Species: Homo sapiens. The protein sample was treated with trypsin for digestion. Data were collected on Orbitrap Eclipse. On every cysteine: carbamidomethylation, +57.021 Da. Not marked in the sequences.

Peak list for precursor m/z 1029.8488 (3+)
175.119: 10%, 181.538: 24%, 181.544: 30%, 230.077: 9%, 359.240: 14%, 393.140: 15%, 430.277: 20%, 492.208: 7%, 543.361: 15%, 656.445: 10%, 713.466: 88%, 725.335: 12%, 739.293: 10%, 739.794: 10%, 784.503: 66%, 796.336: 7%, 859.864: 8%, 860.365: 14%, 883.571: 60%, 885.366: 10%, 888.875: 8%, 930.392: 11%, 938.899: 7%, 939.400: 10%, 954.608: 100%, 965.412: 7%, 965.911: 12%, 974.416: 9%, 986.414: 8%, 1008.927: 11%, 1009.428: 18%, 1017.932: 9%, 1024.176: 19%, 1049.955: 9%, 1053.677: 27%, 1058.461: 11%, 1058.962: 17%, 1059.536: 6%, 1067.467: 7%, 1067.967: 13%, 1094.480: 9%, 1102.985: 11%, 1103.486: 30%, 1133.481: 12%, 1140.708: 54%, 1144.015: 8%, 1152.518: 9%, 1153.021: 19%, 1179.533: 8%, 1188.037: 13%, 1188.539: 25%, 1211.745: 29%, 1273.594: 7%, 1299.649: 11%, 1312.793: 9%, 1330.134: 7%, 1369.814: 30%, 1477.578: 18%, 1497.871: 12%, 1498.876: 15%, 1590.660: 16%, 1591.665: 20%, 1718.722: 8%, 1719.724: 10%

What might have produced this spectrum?
YRNQYCTFNDDIQGTASVAVAGLLAALR
Estimated confidence: very high, 99%

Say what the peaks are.
y1: 175.119
y3: 359.240
y4: 430.277
y5: 543.361
y6: 656.445
y7: 713.466
y8: 784.503
y9: 883.571
y10: 954.608
y11: 1053.677
y12: 1140.708
y13: 1211.745
y14: 1312.793
y15: 1369.814
y16: 1497.871
b5: 725.335
b6: 885.366
b7: 986.414
b8: 1133.481
b11: 1477.578
b11++: 739.293
b12: 1590.660
b13: 1718.722
b13++: 859.864
b15++: 938.899
b16++: 974.416
b17++: 1017.932
b18++: 1067.467
b19++: 1102.985
b20++: 1152.518
b21++: 1188.037
b15-NH3++: 930.392
b16-H2O++: 965.412
b16-NH3++: 965.911
b17-H2O++: 1008.927
b17-NH3++: 1009.428
b18-H2O++: 1058.461
b18-NH3++: 1058.962
b19-NH3++: 1094.480
b20-NH3++: 1144.015
b21-NH3++: 1179.533
precursor-NH3+++: 1024.176
internal-ND: 230.077
b11++ iso1: 739.794
b13++ iso1: 860.365
b15++ iso1: 939.400
b18++ iso1: 1067.967
b20++ iso1: 1153.021
b21++ iso1: 1188.539
y16 iso1: 1498.876
b12 iso1: 1591.665
b13 iso1: 1719.724

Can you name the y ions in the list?
y1, y3, y4, y5, y6, y7, y8, y9, y10, y11, y12, y13, y14, y15 and y16.

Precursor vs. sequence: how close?
Theory gives m/z 1029.8487; the error is then +0.1 ppm.

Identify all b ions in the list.
b5, b6, b7, b8, b11, b12, b13, b15, b16, b17, b18, b19, b20 and b21.

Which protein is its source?
NADP-dependent malic enzyme (ME1, P48163), residues 259 to 286.